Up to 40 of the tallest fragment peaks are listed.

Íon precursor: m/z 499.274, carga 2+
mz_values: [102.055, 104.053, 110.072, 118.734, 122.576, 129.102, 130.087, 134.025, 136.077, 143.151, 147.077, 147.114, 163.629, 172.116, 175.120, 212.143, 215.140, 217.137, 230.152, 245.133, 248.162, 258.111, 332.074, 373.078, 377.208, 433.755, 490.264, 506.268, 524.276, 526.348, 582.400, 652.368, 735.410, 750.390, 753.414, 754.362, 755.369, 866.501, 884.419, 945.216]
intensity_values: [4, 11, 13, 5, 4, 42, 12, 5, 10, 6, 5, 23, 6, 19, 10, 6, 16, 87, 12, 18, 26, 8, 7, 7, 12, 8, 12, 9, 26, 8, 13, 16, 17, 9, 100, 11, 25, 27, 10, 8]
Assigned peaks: y1 at 147.114 | y2 at 248.162 | y3 at 377.208 | y4 at 524.276 | y5 at 652.368 | y6 at 753.414 | y7 at 866.501 | y7²⁺ at 433.755 | b2 at 245.133 | b6 at 750.390 | y1-H2O at 129.102 | y1-NH3 at 130.087 | y2-H2O at 230.152 | y4-H2O at 506.268 | y6-H2O at 735.410 | a2 at 217.137 | int. LT at 215.140 | E immonium at 102.055 | M immonium at 104.053
Likeliest peptide: MLTKFETK, 99%
Share of listed intensity explained: 71% | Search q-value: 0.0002 | Source protein: Coatomer subunit alpha (COPA, P53621) | Protein positions: 1-8 | Species: Homo sapiens | Neutral mass: 996.533 Da

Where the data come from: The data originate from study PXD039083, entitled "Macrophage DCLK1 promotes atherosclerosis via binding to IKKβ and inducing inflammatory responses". The biological source of the sample is Homo sapiens. Recorded for this sample: strain: HEK293T; material: cell lysate immunoprecipitate; genotype: Flag-DCLK1 overexpression; extract: co-immunoprecipitation. For digestion, trypsin was used. MS instrument: Q Exactive Plus | fragmentation: HCD.